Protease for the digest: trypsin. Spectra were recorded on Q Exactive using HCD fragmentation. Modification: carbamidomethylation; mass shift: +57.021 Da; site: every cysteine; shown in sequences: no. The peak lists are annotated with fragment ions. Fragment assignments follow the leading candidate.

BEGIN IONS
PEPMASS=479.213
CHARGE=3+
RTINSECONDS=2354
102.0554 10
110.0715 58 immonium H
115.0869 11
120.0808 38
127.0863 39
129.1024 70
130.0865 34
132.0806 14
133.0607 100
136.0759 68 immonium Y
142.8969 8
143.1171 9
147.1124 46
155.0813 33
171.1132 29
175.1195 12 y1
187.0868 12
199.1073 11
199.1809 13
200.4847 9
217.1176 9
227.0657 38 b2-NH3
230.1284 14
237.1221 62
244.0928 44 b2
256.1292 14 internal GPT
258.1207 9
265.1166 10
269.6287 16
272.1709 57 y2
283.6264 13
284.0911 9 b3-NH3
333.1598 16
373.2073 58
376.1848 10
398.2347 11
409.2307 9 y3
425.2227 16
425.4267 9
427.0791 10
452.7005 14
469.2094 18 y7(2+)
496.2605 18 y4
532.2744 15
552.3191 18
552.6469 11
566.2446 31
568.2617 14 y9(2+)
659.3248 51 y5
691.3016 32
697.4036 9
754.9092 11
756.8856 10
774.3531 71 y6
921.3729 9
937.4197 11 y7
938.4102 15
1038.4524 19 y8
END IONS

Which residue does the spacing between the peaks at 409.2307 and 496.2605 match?
Spacing 87.0298 -> serine (S), residue mass 87.0320.

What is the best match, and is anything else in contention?
DQGPTYDYSHPR (confidence 99%)